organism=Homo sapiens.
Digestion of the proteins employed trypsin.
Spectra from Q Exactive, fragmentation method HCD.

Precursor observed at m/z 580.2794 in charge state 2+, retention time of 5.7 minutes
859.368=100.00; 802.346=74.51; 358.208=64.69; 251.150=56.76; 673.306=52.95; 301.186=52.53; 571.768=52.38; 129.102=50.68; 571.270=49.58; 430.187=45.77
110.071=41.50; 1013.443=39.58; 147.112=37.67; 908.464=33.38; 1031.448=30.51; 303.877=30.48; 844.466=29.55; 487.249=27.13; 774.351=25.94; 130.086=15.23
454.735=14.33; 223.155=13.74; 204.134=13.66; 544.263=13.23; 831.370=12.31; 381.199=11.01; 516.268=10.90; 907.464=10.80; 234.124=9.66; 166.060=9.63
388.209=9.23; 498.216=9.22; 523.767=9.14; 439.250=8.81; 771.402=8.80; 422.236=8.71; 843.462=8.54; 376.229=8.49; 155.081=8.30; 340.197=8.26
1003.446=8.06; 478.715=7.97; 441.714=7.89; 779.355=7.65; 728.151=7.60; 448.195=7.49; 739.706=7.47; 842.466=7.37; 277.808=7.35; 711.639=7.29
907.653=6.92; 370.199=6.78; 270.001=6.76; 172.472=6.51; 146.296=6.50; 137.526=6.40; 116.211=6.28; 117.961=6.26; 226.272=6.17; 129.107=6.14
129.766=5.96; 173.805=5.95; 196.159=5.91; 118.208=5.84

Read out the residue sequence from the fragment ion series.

The precursor's neutral mass is 1158.544 Da, given m/z 580.2794 and charge 2+.

We read the y series from the C-terminus, starting from water plus a proton (19.018):
y1 147.112: +128.094 = K
y2 204.134: +57.022 = G
y3 301.186: +97.052 = P
y4 358.208: +57.022 = G
y5 487.249: +129.041 = E
y7 779.355: +292.106 = a gap, perhaps E + Y
y9 1003.446: +224.091 = a gap, perhaps H + S
Taking the last y ion from MH+ leaves 156.11 = R

Series: b; read from: N-terminus; start: a proton (1.007):
b ion 381.199: +380.192 = unidentified residues
b ion 544.263: +163.064 = Y
b ion 673.306: +129.043 = E
b ion 802.346: +129.040 = E
b ion 859.368: +57.022 = G
b ion 1013.443: +154.075 = a gap, perhaps G + P
Delta (MH+ - H2O - last b): 128.10 = K

These steps get as far as R[224.091]YEEGPGK, leaving the gaps open.

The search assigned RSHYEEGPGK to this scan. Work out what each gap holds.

- SH: calculated 224.091, observed 224.091
Whole peptide: calculated 1158.542 Da, measured 1158.544.

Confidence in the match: 99%
Annotated peaks:
* 110.07 = H immonium
* 129.10 = y1-H2O
* 130.09 = y1-NH3
* 147.11 = y1
* 155.08 = internal GP
* 204.13 = y2
* 301.19 = y3
* 340.20 = y4-H2O
* 358.21 = y4
* 381.20 = b3
* 430.19 = b7^2+
* 478.72 = b8^2+
* 487.25 = y5
* 498.22 = b9-H2O^2+
* 516.27 = a4
* 544.26 = b4
* 571.27 = precursor-H2O^2+
* 571.77 = precursor-NH3^2+
* 673.31 = b5
* 774.35 = a6
* 779.36 = y7
* 802.35 = b6
* 831.37 = a7
* 859.37 = b7
* 1003.45 = y9
* 1013.44 = b9